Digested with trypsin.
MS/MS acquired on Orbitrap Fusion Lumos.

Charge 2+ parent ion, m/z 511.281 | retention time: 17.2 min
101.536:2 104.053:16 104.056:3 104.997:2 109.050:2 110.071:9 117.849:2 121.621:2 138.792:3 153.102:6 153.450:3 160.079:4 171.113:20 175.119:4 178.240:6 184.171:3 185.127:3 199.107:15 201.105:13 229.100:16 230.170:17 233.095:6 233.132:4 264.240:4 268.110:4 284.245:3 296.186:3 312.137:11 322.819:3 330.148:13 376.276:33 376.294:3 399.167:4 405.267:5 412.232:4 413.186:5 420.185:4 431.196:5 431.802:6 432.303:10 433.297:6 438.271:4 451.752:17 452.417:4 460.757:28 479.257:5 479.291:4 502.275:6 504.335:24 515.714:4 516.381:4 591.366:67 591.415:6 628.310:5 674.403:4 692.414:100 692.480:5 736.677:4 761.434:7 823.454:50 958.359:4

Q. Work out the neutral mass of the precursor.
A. The expression (m/z − 1.00728) × 2 evaluates to 1020.547 Da.

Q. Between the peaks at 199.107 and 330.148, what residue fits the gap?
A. The spacing comes out at 131.041. That corresponds to methionine (M), residue mass 131.040.

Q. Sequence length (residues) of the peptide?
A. Length: 7 residues.

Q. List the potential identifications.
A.
* TPMTSQK[TMT6plex] (confidence 99%)

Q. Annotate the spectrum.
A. 104.053 immonium M, 171.113 a2, 199.107 b2, 201.105 internal-PM-CO, 229.100 internal-PM, 230.170 cleaved tag, 233.095 internal-MT, 312.137 b3-H2O, 330.148 b3, 376.276 y1, 412.232 y5 2+, 413.186 b4-H2O, 431.196 b4, 451.752 y6-H2O 2+, 460.757 y6 2+, 502.275 precursor-H2O 2+, 504.335 y2, 591.366 y3, 674.403 y4-H2O, 692.414 y4, 823.454 y5

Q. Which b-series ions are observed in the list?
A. b2, b3 and b4.

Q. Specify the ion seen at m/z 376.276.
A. The identity of the m/z 376.276 peak is y1: the last residue (K), charge 1+.